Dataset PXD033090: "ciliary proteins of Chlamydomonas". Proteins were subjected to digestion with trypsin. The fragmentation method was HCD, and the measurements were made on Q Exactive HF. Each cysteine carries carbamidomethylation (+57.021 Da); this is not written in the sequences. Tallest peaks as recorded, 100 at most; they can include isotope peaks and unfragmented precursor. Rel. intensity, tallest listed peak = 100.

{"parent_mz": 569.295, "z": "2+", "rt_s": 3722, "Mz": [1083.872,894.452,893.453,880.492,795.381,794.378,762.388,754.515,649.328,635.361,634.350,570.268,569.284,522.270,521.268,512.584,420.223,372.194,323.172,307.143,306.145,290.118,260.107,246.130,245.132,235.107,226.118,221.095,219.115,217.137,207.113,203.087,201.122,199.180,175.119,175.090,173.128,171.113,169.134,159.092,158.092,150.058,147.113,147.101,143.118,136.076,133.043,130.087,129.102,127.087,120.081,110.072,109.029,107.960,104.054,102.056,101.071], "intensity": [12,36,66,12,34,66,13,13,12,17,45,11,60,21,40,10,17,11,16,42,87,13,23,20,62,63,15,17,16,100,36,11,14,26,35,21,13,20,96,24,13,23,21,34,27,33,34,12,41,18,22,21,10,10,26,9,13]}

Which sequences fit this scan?
LMVCITTSGR (very strong, 99%)

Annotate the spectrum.
104.054 [immonium M], 133.043 [immonium C(cam)], 158.092 [y1-NH3], 175.119 [y1], 217.137 [a2], 245.132 [b2], 420.223 [y4], 521.268 [y5], 522.270 [y5 isotope], 634.350 [y6], 794.378 [y7], 795.381 [y7 isotope], 893.453 [y8], 894.452 [y8 isotope]

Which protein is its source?
Pyruvate kinase (CHLRE_05g234700v5, A0A2K3DST4), residues 1116 to 1125.

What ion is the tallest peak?
The peak at m/z 217.137 is assigned to a2, which represents the first 2 residues (LM), charge 1+, minus CO.

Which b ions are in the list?
b2.